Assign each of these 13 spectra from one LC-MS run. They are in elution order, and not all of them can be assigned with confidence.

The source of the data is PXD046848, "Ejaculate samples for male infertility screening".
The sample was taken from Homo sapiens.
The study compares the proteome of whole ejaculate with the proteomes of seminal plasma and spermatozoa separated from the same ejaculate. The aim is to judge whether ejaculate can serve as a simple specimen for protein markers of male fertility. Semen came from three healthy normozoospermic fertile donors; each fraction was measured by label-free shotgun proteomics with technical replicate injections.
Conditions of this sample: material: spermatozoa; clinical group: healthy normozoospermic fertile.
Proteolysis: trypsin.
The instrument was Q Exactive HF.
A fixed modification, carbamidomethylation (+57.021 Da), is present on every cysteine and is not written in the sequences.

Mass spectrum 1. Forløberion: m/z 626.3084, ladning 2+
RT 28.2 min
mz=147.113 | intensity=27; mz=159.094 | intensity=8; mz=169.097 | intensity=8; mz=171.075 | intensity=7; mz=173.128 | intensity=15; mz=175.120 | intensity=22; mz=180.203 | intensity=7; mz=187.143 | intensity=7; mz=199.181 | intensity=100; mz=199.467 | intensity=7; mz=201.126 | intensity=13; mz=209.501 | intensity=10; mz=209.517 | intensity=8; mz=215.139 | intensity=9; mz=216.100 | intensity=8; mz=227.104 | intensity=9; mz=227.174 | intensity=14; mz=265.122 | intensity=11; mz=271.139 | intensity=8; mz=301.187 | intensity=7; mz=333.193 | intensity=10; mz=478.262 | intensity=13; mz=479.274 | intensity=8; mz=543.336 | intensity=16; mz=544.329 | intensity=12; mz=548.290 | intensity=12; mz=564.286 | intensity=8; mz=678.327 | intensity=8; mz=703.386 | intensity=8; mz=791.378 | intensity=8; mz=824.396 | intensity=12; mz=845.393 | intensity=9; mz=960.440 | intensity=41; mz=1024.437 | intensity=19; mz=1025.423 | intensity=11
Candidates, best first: unidentified

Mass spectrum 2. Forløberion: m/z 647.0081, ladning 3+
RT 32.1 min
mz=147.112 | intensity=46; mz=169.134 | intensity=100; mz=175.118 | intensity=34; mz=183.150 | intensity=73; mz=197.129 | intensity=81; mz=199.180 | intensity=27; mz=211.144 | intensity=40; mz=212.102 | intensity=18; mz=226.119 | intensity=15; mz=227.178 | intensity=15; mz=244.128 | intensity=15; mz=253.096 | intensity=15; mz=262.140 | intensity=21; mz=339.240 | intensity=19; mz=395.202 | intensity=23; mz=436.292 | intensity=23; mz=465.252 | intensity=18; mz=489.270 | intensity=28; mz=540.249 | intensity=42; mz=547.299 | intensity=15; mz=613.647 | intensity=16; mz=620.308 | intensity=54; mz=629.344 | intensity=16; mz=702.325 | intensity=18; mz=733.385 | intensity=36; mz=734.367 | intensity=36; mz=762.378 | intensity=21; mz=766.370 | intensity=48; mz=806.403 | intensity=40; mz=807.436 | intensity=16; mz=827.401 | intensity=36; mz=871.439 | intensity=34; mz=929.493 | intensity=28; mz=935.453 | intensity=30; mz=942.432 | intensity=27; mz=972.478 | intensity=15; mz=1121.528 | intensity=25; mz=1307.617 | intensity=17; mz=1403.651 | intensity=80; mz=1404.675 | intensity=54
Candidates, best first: none found
A peptide near this m/z would explain some peaks: VPPIKPNAGEESVMNLDK/3 at m/z 646.67, with y_1 147.112, b_2 197.129, y_2 262.140, y_4 489.270, y_5 620.308, y_7 806.403, y_8 935.453, y_13 1403.651

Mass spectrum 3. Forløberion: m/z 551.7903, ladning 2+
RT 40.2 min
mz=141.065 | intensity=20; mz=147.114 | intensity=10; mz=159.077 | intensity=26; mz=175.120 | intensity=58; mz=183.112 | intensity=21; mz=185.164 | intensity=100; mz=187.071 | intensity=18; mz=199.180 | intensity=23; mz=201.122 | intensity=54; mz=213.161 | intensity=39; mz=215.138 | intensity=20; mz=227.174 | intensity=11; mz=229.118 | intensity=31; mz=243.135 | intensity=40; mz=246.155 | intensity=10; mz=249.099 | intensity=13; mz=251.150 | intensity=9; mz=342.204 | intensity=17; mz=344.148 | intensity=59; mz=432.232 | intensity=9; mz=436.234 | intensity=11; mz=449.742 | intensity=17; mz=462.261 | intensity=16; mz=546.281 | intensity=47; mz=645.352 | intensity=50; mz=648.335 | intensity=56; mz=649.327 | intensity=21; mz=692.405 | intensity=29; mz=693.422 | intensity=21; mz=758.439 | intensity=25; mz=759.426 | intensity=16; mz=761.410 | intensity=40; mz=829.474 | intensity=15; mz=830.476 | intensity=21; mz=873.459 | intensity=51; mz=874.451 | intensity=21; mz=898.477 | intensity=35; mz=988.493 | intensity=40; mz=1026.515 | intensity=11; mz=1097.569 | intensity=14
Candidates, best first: {"LDDLVNWAR selected as M+1": "probable"}
Order not shown by the fragments: none
Fragment annotation:
175.120 y_1
201.122 a_2
229.118 b_2
246.155 y_2
344.148 b_3
432.232 y_3
546.281 y_4
645.352 y_5
758.439 y_6
873.459 y_7
988.493 y_8

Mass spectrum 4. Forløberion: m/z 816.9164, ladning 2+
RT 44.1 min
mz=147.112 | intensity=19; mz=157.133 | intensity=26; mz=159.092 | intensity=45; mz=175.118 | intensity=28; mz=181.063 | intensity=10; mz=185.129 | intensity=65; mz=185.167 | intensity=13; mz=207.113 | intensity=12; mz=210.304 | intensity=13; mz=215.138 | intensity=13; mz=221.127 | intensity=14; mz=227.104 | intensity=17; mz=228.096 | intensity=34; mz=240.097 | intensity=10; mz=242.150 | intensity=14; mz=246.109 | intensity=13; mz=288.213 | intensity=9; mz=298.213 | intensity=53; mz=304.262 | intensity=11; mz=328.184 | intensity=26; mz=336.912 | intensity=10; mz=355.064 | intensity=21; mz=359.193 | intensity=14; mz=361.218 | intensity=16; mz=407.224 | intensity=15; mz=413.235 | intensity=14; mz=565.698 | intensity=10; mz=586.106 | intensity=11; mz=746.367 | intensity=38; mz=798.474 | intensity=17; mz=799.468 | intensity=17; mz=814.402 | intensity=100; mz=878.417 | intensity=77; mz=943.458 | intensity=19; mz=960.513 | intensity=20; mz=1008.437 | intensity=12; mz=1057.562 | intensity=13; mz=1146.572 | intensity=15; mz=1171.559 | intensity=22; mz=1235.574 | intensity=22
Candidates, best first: {"SSALQWLTPEQTSGK": "probable"}
Order not shown by the fragments: S1-A3, L7-T8, P9-G14
Fragment annotation:
147.112 y_1
159.092 W immonium
228.096 b_3-H2O
246.109 b_3
359.193 b_4
746.367 y_7
943.458 y_9-NH3
960.513 y_9
1146.572 y_10

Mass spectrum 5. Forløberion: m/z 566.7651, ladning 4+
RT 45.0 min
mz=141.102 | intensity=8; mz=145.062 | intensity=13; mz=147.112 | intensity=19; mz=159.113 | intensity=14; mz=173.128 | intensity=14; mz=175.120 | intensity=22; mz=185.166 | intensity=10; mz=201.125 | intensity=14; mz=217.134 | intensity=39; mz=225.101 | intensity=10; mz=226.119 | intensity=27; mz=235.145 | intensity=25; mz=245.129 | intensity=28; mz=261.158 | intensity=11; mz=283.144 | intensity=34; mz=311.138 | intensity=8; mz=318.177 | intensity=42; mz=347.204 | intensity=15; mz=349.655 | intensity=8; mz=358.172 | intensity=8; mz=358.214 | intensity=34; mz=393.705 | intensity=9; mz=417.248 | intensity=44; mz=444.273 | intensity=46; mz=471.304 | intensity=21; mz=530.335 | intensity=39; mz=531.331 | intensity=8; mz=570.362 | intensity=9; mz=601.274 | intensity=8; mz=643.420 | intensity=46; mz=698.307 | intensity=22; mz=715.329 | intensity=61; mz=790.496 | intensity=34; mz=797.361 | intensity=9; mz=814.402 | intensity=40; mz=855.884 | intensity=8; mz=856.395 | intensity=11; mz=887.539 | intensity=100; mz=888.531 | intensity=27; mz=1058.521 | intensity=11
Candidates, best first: unassigned
A peptide near this m/z would explain some peaks: VKEDENVPFLLVGNK/3 at m/z 567.65, with y_1 147.112, y_3 318.177, y_4 417.248, b_6 715.329, y_8 887.539, b_9 1058.521

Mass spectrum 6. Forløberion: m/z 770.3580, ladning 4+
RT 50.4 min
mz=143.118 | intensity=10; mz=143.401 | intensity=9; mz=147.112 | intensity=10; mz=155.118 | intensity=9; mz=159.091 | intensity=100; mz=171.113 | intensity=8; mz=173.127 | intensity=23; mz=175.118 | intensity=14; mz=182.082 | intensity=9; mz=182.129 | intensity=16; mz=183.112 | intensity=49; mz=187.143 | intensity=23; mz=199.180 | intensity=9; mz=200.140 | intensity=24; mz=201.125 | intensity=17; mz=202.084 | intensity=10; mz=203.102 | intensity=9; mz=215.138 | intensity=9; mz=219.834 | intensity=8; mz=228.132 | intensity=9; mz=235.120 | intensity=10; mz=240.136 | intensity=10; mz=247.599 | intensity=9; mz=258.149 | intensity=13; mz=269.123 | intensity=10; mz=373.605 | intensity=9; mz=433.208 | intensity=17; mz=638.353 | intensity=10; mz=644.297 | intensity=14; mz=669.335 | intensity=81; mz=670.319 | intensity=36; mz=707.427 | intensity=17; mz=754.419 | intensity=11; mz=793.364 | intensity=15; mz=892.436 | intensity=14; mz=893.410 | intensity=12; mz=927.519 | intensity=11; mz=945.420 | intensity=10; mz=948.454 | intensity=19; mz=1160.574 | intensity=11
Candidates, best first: none found

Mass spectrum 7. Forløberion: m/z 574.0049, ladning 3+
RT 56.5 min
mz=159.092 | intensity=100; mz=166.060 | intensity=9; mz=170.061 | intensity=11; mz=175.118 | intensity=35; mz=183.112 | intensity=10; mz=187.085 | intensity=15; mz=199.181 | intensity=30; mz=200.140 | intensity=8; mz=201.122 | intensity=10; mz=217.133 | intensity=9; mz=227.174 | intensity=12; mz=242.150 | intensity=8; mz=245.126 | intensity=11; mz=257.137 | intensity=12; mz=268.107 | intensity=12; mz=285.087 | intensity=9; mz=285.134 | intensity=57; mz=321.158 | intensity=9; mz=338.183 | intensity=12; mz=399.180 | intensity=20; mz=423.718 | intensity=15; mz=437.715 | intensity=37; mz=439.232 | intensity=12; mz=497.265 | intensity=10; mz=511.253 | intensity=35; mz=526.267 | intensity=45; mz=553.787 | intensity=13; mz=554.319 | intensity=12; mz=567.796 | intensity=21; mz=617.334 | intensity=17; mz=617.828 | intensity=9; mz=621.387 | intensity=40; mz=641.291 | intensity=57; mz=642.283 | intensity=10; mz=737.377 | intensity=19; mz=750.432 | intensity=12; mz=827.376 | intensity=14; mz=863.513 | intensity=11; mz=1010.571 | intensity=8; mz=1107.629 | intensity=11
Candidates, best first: no peptide assigned

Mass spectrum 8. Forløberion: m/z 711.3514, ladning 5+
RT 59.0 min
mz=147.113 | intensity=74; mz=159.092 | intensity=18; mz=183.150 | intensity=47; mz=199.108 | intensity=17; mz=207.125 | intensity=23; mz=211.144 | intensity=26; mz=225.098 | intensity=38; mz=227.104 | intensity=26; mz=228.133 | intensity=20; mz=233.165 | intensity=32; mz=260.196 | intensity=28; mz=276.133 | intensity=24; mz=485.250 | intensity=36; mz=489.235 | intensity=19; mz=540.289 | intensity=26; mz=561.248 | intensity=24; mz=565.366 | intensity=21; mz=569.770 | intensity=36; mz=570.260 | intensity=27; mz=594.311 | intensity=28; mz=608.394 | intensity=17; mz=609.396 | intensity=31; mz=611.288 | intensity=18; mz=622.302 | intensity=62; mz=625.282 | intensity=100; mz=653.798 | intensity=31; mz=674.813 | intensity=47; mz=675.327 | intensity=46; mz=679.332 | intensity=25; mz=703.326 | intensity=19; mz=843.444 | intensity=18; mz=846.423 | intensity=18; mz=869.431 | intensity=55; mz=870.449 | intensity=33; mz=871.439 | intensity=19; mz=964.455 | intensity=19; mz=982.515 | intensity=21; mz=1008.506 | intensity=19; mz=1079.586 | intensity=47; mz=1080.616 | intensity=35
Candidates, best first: unknown

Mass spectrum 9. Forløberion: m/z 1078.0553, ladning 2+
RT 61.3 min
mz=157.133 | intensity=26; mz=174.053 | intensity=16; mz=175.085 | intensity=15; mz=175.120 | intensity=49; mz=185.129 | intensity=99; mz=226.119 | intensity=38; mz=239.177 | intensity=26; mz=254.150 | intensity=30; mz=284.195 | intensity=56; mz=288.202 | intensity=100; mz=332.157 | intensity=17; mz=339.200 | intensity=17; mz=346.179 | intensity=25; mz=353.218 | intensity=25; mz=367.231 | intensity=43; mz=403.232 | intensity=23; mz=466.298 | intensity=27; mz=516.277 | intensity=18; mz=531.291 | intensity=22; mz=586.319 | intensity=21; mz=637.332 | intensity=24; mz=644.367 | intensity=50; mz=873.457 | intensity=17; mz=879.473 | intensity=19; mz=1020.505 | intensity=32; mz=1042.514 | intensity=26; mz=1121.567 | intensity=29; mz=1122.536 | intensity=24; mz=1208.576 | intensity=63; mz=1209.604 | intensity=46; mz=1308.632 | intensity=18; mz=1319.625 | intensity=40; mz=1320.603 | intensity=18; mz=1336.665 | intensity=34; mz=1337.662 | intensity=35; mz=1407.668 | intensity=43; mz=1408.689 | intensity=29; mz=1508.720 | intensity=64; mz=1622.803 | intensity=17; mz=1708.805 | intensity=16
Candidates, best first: {"LAVIQYNLDQSCLPHDIR": "possible"}
Fragment annotation:
157.133 a_2
175.120 y_1
185.129 b_2
284.195 b_3
288.202 y_2
403.232 y_3
637.332 y_5

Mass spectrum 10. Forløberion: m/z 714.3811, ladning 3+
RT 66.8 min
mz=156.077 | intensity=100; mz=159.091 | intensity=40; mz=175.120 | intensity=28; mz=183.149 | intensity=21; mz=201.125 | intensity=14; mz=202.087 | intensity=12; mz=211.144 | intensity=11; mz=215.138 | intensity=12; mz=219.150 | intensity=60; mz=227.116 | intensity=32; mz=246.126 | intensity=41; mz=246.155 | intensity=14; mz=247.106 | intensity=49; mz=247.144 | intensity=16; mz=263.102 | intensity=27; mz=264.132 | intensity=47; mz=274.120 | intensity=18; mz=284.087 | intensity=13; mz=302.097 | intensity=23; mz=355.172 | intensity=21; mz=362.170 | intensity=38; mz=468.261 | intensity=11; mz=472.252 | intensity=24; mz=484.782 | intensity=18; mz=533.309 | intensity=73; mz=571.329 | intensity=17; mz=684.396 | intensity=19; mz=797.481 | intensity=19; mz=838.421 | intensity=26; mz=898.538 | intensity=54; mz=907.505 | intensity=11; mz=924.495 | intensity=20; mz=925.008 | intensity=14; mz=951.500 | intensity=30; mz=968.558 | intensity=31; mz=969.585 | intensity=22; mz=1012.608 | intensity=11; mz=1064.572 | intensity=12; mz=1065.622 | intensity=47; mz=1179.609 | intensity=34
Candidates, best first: unknown

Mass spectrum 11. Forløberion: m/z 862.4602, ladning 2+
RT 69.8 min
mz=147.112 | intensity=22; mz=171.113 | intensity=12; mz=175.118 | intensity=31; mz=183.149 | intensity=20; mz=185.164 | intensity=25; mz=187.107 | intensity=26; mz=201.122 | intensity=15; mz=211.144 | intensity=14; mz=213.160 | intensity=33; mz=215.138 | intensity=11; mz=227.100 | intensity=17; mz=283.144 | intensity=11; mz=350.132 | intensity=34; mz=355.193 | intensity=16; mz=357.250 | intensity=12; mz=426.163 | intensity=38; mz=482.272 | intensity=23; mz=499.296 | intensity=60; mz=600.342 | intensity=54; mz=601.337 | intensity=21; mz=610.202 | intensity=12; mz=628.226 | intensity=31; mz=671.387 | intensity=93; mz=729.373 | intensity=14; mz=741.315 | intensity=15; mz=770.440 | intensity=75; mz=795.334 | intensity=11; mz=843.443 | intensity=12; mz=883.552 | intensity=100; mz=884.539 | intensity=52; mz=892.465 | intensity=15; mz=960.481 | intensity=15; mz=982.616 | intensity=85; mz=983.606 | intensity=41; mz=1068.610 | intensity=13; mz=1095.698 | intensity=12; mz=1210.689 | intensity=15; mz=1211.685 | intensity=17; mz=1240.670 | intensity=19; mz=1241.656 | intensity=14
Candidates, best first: unknown

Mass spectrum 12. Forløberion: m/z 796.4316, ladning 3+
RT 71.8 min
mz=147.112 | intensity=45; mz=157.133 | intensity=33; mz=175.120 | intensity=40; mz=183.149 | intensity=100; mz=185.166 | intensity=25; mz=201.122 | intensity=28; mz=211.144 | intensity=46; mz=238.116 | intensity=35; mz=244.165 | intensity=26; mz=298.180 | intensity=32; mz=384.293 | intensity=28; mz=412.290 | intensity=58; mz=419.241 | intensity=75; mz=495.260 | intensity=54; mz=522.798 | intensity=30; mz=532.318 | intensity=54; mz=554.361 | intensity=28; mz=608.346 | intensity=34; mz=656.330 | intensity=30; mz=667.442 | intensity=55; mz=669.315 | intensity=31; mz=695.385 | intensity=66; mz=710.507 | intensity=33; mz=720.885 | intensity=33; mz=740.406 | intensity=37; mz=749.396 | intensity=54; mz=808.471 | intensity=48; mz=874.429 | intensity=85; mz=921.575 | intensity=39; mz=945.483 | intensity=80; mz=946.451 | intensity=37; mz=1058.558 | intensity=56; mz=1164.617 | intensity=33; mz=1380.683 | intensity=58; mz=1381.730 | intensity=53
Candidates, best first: none found

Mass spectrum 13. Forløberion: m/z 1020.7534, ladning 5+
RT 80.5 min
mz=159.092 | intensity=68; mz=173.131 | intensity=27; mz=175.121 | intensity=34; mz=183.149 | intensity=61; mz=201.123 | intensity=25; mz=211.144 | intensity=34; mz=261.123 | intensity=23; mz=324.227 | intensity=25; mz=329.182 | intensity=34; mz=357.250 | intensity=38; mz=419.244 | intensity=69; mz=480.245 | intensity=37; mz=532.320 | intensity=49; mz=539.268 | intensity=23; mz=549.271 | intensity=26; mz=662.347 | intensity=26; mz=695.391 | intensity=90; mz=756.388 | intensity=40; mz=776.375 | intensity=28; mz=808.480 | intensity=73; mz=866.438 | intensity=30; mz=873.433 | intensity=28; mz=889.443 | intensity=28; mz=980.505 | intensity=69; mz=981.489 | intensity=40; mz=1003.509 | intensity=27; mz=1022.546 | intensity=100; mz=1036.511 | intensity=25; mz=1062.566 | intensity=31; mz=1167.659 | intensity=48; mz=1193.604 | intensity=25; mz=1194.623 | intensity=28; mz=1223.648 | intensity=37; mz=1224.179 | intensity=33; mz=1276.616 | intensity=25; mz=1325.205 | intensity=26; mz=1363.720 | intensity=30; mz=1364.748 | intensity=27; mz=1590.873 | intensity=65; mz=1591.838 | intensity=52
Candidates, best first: unassigned